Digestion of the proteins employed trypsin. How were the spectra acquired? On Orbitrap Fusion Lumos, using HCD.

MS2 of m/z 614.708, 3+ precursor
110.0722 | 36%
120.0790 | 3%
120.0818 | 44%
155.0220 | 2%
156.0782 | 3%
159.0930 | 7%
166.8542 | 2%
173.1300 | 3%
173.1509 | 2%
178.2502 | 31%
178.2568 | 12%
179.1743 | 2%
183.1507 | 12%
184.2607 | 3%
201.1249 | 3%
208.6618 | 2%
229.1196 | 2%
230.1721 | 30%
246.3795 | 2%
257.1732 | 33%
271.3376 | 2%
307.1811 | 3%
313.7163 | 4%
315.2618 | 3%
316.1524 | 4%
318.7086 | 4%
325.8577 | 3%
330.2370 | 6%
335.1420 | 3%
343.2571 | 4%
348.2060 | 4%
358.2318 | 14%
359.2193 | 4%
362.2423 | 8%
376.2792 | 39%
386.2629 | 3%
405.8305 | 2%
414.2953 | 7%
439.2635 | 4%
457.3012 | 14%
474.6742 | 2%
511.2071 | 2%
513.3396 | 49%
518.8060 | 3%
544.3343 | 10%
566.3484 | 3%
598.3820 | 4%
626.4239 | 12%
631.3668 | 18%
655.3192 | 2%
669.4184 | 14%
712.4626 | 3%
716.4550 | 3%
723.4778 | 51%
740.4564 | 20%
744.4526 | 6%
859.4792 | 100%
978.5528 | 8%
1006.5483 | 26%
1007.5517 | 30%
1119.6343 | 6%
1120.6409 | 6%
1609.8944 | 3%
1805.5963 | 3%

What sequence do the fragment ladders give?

Precursor m/z = 614.708, charge = 3+, neutral mass = 1841.102 Da.

y series read C-terminus first; origin at water plus a proton (19.018):
y1 376.2792: +357.2614 = K(+229.16)
y2 513.3396: +137.0604 = H
y3 626.4239: +113.0843 = L/I
y4 723.4778: +97.0539 = P
How far from the last y ion to MH+? 1118.63 = an unassigned stretch

Series: b; read from: N-terminus; start: a proton (1.007):
b1 358.2318: +357.2245 = Q with the terminal +229.16
b2 457.3012: +99.0694 = V
b3 544.3343: +87.0331 = S
b4 631.3668: +87.0325 = S
b5 744.4526: +113.0858 = L/I
b6 859.4792: +115.0266 = D
b7 1006.5483: +147.0691 = F
b8 1119.6343: +113.0860 = L/I

The match is the peptide [TMT6plex]-QVSSLDFIPLHK[TMT6plex]. Its calculated mass is 1841.082 Da. These steps cannot tell L from I.

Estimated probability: 99%
Annotation: 859.48 -> b6, 723.48 -> y4, 513.34 -> y2, 120.08 -> imm. F, 376.28 -> y1, 110.07 -> imm. H, 257.17 -> y2++, 1007.55 -> b7 isotope, 230.17 -> intact tag, 1006.55 -> b7, 631.37 -> b4, 358.23 -> b1, 457.30 -> b2, 626.42 -> y3, 544.33 -> b3, 978.55 -> a7, 362.24 -> y4++, 330.24 -> a1, 744.45 -> b5, 1120.64 -> b8 isotope, 1119.63 -> b8, 348.21 -> int(PLH), 313.72 -> y3++, 316.15 -> int(SLD), 716.46 -> a5, 173.13 -> int(SL-CO), 201.12 -> int(SL), 229.12 -> int(LD)